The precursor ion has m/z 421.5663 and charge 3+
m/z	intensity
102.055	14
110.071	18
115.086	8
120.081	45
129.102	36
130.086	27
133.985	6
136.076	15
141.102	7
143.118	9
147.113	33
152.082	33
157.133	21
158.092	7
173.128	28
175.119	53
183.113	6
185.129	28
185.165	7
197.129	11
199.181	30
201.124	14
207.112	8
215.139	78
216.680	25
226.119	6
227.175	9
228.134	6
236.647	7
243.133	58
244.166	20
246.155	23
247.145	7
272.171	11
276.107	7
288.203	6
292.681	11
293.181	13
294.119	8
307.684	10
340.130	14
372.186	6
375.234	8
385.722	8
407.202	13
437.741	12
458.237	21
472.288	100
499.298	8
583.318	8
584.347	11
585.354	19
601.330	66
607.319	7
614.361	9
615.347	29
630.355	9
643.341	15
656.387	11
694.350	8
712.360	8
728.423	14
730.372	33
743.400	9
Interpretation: [+42.0106]-HNLIEVRPDK
Confidence: tentative
Neutral mass: 1261.677 Da
Fragment assignments:
102.055	14	imm E
110.071	18	imm H
115.086	8	n/a
120.081	45	n/a
129.102	36	y1-H2O
130.086	27	y1-NH3
133.985	6	n/a
136.076	15	n/a
141.102	7	n/a
143.118	9	n/a
147.113	33	y1
152.082	33	a1
157.133	21	n/a
158.092	7	n/a
173.128	28	n/a
175.119	53	n/a
183.113	6	n/a
185.129	28	n/a
185.165	7	n/a
197.129	11	n/a
199.181	30	n/a
201.124	14	n/a
207.112	8	n/a
215.139	78	n/a
216.680	25	n/a
226.119	6	n/a
227.175	9	n/a
228.134	6	n/a
236.647	7	n/a
243.133	58	n/a
244.166	20	n/a
246.155	23	n/a
247.145	7	n/a
272.171	11	n/a
276.107	7	b2-H2O
288.203	6	n/a
292.681	11	n/a
293.181	13	n/a
294.119	8	b2
307.684	10	y5 2+
340.130	14	n/a
372.186	6	n/a
375.234	8	n/a
385.722	8	n/a
407.202	13	b3
437.741	12	n/a
458.237	21	n/a
472.288	100	n/a
499.298	8	n/a
583.318	8	n/a
584.347	11	n/a
585.354	19	n/a
601.330	66	n/a
607.319	7	n/a
614.361	9	y5
615.347	29	n/a
630.355	9	n/a
643.341	15	n/a
656.387	11	n/a
694.350	8	n/a
712.360	8	n/a
728.423	14	n/a
730.372	33	n/a
743.400	9	y6

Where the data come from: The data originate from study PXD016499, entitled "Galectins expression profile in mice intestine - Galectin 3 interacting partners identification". This sample is of Mus musculus origin. Conditions of this sample: strain: C57BL/6; material: jejunum enterocytes. Enzymatic digestion was performed using trypsin. Method used for fragmentation: HCD.